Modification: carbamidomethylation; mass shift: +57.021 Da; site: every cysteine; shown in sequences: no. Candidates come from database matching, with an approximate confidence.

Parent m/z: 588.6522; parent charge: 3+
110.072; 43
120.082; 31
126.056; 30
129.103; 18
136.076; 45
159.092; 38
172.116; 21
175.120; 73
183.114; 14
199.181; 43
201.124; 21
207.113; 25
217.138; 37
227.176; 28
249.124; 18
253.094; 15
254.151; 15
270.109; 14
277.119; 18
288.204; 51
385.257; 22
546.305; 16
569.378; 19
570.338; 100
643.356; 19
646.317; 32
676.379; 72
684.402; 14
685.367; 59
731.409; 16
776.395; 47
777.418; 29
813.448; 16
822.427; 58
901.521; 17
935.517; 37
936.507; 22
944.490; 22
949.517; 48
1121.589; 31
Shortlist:
#1 PPPTLHWLHN[+0.9840]GQPLR (0.99)
Calculated monoisotopic mass: 1762.9267 Da
Precursor error: +4.6 ppm
Intensity explained: 43%
Bonds covered: 8 of 14
Protein: NT-3 growth factor receptor (NTRK3, Q16288)
Location: 329-343
Precursor neutral mass: 1762.935 Da
Assignments:
110.072,imm H
159.092,imm W
175.120,y1
253.094,internal HN[+0.9840]
288.204,y2
385.257,y3
546.305,internal PPTLH
570.338,y5
643.356,b6
685.367,y6
822.427,y7
935.517,y8
1121.589,y9

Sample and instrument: Sample organism: Homo sapiens. Method used for fragmentation: HCD.